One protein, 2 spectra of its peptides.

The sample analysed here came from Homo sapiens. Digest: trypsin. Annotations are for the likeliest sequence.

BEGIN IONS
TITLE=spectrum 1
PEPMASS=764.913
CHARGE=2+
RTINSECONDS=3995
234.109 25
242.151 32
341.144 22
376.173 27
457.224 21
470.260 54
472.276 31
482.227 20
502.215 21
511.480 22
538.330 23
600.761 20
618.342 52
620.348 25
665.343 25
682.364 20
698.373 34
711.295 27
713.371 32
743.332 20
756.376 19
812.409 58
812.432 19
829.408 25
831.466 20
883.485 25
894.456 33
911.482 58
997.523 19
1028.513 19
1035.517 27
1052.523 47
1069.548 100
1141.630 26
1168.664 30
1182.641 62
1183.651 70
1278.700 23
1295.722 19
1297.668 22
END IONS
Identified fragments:
  234.109 y(2)
  618.342 y(6)
  831.466 y(8)
  242.151 b(2)
  470.260 b(4)
  698.373 b(6)
  812.409 b(7)
  911.482 b(8)
  1069.548 b(10)
  1182.641 b(11)
  1295.722 b(12)
  894.456 b(8)-NH3
  1052.523 b(10)-NH3
  1278.700 b(12)-NH3
  883.485 a(8)
  1183.651 b(11) 13C
Peptide: LQVELDNVTGLLSQ
How sure: 0.99

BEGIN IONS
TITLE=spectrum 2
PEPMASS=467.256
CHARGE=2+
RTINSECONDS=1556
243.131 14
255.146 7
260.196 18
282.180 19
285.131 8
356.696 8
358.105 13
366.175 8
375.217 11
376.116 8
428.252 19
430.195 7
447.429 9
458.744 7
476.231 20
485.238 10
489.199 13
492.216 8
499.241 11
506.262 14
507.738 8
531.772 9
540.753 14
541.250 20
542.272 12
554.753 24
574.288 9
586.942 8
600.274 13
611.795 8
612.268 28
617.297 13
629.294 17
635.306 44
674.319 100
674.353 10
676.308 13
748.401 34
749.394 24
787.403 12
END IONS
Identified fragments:
  260.196 y(2)
  375.217 y(3)
  506.262 y(4)
  635.306 y(5)
  748.401 y(6)
  428.252 b(3)
  674.319 b(5)
  787.403 b(6)
  617.297 y(5)-H2O
  282.180 b(2)-NH3
  542.272 b(4)-NH3
  458.744 precursor-NH3++
  358.105 int(EMD-H2O)
  376.116 int(EMD)
  489.199 int(LEMD)
Peptide: [Carbamidomethyl]-KLEMDLK
How sure: 0.85
Close rivals: none of these - 0.15

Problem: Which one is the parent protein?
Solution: Myosin-9 (MYH9, P35579).